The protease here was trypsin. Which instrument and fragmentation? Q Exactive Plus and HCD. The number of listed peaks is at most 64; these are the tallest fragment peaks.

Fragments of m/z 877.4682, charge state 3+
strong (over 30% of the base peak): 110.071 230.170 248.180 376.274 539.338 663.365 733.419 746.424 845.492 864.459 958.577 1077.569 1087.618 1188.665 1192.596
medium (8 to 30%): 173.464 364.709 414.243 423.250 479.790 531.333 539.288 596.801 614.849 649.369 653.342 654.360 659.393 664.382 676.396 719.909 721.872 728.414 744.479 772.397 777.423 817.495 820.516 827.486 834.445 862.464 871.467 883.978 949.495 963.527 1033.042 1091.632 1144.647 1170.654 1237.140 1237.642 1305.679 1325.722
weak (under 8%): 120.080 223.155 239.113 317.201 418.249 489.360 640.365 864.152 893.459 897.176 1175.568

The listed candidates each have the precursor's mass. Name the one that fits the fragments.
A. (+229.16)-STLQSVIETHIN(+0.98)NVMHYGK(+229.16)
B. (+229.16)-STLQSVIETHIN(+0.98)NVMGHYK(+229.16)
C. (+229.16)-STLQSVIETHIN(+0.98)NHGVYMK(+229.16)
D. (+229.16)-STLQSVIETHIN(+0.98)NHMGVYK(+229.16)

B, which is (+229.16)-STLQSVIETHIN(+0.98)NVMGHYK(+229.16). The matched b and y ions number 29 for A, 31 for B, 25 for C and 26 for D.

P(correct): 99%
Peak identities:
m/z 110.071: imm. H
m/z 230.170: whole tag
m/z 239.113: int TH
m/z 317.201: b(1)
m/z 376.274: y(1)
m/z 418.249: b(2)
m/z 531.333: b(3)
m/z 539.288: y(7)^2
m/z 539.338: y(2)
m/z 596.801: y(8)^2
m/z 653.342: y(9)^2
m/z 654.360: b(10)-18^2
m/z 659.393: b(4)
m/z 663.365: b(10)^2
m/z 676.396: y(3)
m/z 719.909: b(11)^2
m/z 721.872: y(10)^2
m/z 728.414: b(5)-18
m/z 733.419: y(4)
m/z 746.424: b(5)
m/z 772.397: y(11)^2
m/z 777.423: b(12)^2
m/z 817.495: a(6)
m/z 827.486: b(6)-18
m/z 834.445: b(13)^2
m/z 845.492: b(6)
m/z 864.459: y(5)
m/z 871.467: precursor-18^3
m/z 883.978: b(14)^2
m/z 893.459: y(13)^2
m/z 949.495: b(15)^2
m/z 958.577: b(7)
m/z 963.527: y(6)
m/z 1077.569: y(7)
m/z 1087.618: b(8)
m/z 1170.654: b(9)-18
m/z 1175.568: y(8)-17
m/z 1188.665: b(9)
m/z 1192.596: y(8)
m/z 1305.679: y(9)
m/z 1325.722: b(10)